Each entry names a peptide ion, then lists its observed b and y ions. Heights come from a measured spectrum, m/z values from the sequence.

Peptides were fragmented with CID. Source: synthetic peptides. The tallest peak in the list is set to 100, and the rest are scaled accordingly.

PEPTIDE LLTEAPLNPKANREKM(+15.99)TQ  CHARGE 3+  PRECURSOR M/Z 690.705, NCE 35
227.175   3 "b2"
328.223   2 "b3"
528.303   3 "b5"
539.319   5 "b10^2+"
609.817   41 "y10^2+"
666.838   1 "y11^2+"
771.906   65 "y13^2+"
807.425   33 "y14^2+"
808.398   13 "y6"
871.946   23 "y15^2+"
922.441   100 "y7"
979.012   3 "y17^2+"

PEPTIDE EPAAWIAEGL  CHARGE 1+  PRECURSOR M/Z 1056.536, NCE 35
502.287   7 "y5"
555.256   16 "b5"
668.340   45 "b6"
688.366   14 "y6"
739.377   45 "b7"
759.404   5 "y7"
830.441   3 "y8"
868.420   100 "b8"
925.441   43 "b9"
927.493   5 "y9"

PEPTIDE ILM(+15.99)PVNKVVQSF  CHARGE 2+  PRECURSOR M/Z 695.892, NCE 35
227.175   2 "b2"
253.118   12 "y2"
374.211   31 "b3"
381.177   14 "y3"
456.273   6 "b8^2+"
480.245   6 "y4"
505.807   6 "b9^2+"
509.290   1 "y9^2+"
570.332   52 "b5"
579.314   2 "y5"
582.808   57 "y10^2+"
613.352   45 "b11^2+"
639.350   5 "y11^2+"
684.375   6 "b6"
707.409   3 "y6"
812.470   4 "b7"
821.452   10 "y7"
911.538   23 "b8"
920.520   2 "y8"
1010.607   47 "b9"
1017.573   100 "y9"
1138.665   25 "b10"
1164.608   4 "y10"